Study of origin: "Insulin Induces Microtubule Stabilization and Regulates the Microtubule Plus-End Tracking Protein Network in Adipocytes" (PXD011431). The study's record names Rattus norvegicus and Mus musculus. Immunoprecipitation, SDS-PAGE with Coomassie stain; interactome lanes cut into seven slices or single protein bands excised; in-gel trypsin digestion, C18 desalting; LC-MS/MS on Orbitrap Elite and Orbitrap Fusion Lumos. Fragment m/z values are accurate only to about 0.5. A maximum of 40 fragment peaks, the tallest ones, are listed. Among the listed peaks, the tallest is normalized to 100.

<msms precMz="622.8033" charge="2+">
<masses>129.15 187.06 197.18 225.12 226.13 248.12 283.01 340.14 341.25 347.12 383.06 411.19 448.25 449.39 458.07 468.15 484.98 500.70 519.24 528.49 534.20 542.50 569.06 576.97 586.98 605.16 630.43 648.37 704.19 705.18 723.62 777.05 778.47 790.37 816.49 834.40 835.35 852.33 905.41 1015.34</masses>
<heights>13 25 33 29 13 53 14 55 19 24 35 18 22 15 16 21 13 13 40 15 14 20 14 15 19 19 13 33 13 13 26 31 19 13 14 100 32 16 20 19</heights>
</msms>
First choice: [-17.0265]-QLDAGEEATVTK
Estimated confidence: firm
Error: -0.9 ppm
Cleavages seen: 9 of 11
Neutral mass: 1243.592 Da
Peak annotations: y1-H2O 129.15 | a2 197.18 | b2 225.12 | y2 248.12 | b3 340.14 | y3 347.12 | b4 411.19 | y4 448.25 | b5 468.15 | y5 519.24 | y6 648.37 | y8 834.40 | y8 13C 835.35 | y9 905.41